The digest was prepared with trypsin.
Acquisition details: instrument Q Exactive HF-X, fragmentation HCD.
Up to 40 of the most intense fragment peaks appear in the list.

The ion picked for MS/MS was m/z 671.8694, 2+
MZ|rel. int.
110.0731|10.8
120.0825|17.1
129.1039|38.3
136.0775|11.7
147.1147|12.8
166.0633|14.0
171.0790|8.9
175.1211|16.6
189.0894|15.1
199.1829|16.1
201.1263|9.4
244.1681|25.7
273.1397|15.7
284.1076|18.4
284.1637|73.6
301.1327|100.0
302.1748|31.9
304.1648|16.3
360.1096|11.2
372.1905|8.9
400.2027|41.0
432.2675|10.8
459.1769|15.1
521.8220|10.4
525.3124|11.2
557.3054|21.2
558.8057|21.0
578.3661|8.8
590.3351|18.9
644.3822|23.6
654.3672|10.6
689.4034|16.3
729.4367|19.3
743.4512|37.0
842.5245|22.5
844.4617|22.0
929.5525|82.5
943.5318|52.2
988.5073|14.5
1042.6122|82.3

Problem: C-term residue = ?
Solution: Arginine (R)

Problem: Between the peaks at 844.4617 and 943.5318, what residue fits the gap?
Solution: Gap of 99.0701 observed, consistent with residue mass 99.0684 for valine (V).

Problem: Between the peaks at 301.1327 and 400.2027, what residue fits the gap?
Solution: The peaks are 99.0700 apart, matching valine (V) with residue mass 99.0684.

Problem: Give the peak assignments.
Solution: 175.1211 -> y1+ +R, 729.4367 -> y6+, 844.4617 -> y7+ +D, 943.5318 -> y8+ +V, 590.3351 -> y10++ +HV, 301.1327 -> b2+ +YH, 400.2027 -> b3+ +V, 273.1397 -> a2+, 110.0731 -> imm(H), 136.0775 -> imm(Y)

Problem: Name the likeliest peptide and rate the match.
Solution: YHVVDAILEQR
Estimated confidence: 0.99